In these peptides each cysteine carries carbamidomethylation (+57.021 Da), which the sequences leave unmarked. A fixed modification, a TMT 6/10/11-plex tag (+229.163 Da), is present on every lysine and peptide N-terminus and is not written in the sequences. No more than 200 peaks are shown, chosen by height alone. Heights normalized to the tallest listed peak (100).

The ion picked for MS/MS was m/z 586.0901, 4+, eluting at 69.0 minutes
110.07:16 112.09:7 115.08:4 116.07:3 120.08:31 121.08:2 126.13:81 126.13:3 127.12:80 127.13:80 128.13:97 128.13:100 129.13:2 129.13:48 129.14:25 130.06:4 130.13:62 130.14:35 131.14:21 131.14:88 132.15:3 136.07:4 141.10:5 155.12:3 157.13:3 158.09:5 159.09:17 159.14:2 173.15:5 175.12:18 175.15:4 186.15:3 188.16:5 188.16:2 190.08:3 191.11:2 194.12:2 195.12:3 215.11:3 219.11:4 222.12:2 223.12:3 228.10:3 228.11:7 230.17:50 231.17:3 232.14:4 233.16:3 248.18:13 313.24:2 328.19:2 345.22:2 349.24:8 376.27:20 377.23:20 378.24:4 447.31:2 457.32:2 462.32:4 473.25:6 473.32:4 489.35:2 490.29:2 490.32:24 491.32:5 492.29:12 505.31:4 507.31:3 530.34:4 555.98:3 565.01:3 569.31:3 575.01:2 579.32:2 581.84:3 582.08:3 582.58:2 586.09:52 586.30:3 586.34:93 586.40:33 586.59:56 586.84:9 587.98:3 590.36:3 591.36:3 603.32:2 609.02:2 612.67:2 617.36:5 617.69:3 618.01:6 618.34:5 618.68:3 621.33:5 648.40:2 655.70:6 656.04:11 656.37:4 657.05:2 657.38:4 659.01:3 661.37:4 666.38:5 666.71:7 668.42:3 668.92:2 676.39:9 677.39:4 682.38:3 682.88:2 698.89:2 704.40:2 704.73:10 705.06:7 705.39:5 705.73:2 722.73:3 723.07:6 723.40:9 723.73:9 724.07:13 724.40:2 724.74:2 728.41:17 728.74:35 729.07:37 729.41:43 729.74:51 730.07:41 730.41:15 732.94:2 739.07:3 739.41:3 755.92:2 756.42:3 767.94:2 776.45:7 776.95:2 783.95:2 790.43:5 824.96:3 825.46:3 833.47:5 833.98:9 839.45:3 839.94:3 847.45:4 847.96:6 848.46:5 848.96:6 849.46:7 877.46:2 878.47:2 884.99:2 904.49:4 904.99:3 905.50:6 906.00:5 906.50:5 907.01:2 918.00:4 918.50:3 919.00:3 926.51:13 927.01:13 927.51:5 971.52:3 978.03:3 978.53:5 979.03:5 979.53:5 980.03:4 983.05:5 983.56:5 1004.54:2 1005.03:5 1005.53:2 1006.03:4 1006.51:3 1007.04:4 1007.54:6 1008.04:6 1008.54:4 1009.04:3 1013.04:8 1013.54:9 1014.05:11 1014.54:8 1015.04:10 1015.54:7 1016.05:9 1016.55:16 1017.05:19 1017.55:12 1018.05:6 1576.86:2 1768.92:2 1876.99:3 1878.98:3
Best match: FIWNSEKKEFLGR
Confidence: almost certain, 99%
Error: -10.7 ppm | Matched intensity: 62% | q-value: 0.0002 | Protein match: Sodium/potassium-transporting ATPase subunit beta-1 (Atp1b1, P14094) | Observed mass: 2340.331 Da | Order taken from the database: none
Peak assignments:
- reporter, 128.13
- reporter, 128.13
- precursor++++ isotope, 586.34
- reporter, 131.14
- reporter, 126.13
- reporter, 127.13
- reporter, 127.12
- reporter, 130.13
- precursor++++ 2nd isotope, 586.59
- precursor++++, 586.09
- whole tag, 230.17
- reporter, 129.13
- reporter, 130.14
- F immonium, 120.08
- reporter, 129.14
- b2, 490.32
- reporter, 131.14
- b1, 377.23
- y1, 175.12
- W immonium, 159.09
- y11++ isotope, 927.01
- y11++, 926.51
- y4, 492.29
- y12+++ isotope, 656.04
- b3, 676.39
- precursor++++ 3rd isotope, 586.84
- y10++ isotope, 833.98
- a1, 349.24
- y9++, 776.45
- b10+++ isotope, 666.71
- R-NH3 immonium, 112.09
- y11+++, 618.01
- y12+++, 655.70
- y12++ isotope, 983.56
- y5, 621.33
- b2 isotope, 491.32
- y1-NH3, 158.09
- b9+++, 617.36
- y11+++ isotope, 618.34
- y10++, 833.47
- y12++, 983.05
- b4, 790.43
- y11++ 2nd isotope, 927.51
- b10+++, 666.38
- a2, 462.32
- y12+++ 2nd isotope, 656.37
- y11-NH3++, 918.00
- b3 isotope, 677.39
- y2, 232.14
- b1 isotope, 378.24
- reporter isotope, 132.15
- b7++, 682.38
- y7++, 668.42
- reporter, 126.13
- b9+++ isotope, 617.69
- y10-NH3++ isotope, 825.46
- b6, 1006.51
- y11+++ 2nd isotope, 618.68
- y11-NH3++ 2nd isotope, 919.00
- y11-NH3++ isotope, 918.50
- y10-NH3++, 824.96
- whole tag isotope, 231.17
- y2-NH3, 215.11
- y10+++, 555.98
- b7++ isotope, 682.88
- y7++ isotope, 668.92
- reporter, 129.13
- a3, 648.40
- y3-NH3, 328.19
- F immonium isotope, 121.08
- y8++, 732.94
- b5 isotope, 878.47
- y9-NH3++, 767.94
- y3, 345.22
- y9++ isotope, 776.95
- b5, 877.46

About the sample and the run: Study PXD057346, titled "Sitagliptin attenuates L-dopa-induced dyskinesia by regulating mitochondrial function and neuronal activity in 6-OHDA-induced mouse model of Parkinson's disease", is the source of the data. Origin (species): Mus musculus. Conditions of this sample: run type: fraction series; material: striatum; mixed conditions: vehicle + L-dopa and sitagliptin + L-dopa; fraction: fraction 11. Enzyme used for proteolysis: trypsin. Recorded with HCD fragmentation (instrument: Orbitrap Exploris 240).